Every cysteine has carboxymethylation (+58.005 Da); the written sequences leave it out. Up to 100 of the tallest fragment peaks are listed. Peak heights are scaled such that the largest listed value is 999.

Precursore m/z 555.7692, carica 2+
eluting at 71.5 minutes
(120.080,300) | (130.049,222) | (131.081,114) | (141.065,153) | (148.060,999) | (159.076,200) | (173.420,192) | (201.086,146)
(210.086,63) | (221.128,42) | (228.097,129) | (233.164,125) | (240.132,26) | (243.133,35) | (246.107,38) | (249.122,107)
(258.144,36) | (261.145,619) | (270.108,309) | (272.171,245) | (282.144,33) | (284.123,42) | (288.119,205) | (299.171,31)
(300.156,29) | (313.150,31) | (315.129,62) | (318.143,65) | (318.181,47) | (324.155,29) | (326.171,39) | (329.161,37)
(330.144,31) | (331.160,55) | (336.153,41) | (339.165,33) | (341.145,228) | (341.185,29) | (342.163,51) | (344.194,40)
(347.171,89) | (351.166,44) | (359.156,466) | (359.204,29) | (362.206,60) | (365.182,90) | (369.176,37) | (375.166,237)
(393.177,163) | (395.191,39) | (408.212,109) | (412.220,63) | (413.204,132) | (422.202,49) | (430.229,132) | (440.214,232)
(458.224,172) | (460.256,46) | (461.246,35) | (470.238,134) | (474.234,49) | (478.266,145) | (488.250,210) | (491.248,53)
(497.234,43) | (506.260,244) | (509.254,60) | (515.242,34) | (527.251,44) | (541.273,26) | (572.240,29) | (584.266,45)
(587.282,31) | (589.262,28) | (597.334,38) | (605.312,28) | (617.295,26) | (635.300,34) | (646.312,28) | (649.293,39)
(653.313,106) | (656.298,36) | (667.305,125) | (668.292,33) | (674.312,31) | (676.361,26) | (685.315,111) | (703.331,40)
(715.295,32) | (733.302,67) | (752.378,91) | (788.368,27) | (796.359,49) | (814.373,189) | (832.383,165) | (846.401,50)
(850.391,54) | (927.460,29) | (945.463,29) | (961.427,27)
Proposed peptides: {"GTEAVGSTFLE": "very high"}
Modified residues: none
Precursor mass error: -0.2 ppm
Share of listed intensity explained: 62%
Backbone bonds with an ion: 9 of 10
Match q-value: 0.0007
Source protein: Alpha-1-antiproteinase (SERPINA1, P34955)
Location: 366-376
Protein's organism: Bos taurus
Measured neutral mass: 1109.524 Da
Peptide ends: one end was not made by the enzyme
Explained peaks: 120.080 F immonium | 130.049 y1-H2O | 131.081 a2 | 141.065 b2-H2O | 148.060 y1 | 159.076 b2 | 201.086 int(EA) | 221.128 int(TF-CO) | 228.097 int(GST-H2O) | 243.133 y2-H2O | 246.107 int(GST) | 249.122 int(TF) | 261.145 y2 | 270.108 b3-H2O | 282.144 int(EAV-H2O) | 288.119 b3 | 300.156 int(EAV) | 318.143 int(STF-H2O) | 331.160 a4 | 336.153 int(STF) | 341.145 b4-H2O | 344.194 int(TFL-H2O) | 359.156 b4 | 362.206 int(TFL) | 393.177 int(GSTF) | 408.212 y3 | 430.229 a5 | 440.214 b5-H2O | 458.224 b5 | 491.248 y4-H2O | 497.234 b6-H2O | 509.254 y4 | 515.242 b6 | 584.266 b7-H2O | 635.300 y6-H2O | 653.313 y6 | 685.315 b8-H2O | 703.331 b8 | 752.378 y7 | 832.383 b9-H2O | 850.391 b9 | 945.463 b10-H2O

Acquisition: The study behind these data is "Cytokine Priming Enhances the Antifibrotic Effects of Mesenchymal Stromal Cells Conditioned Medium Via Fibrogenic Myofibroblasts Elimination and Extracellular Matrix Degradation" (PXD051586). Species of origin: Homo sapiens. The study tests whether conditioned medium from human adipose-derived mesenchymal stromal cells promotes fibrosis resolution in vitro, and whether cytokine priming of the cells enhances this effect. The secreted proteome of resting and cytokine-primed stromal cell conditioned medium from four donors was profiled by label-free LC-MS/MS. Recorded for this sample: strain: adipose-derived mesenchymal stromal cells; material: conditioned medium; treatment: none (resting); extract: proteins retained on 3 kDa filter. Proteins were proteolysed with trypsin. MS used: Orbitrap Fusion.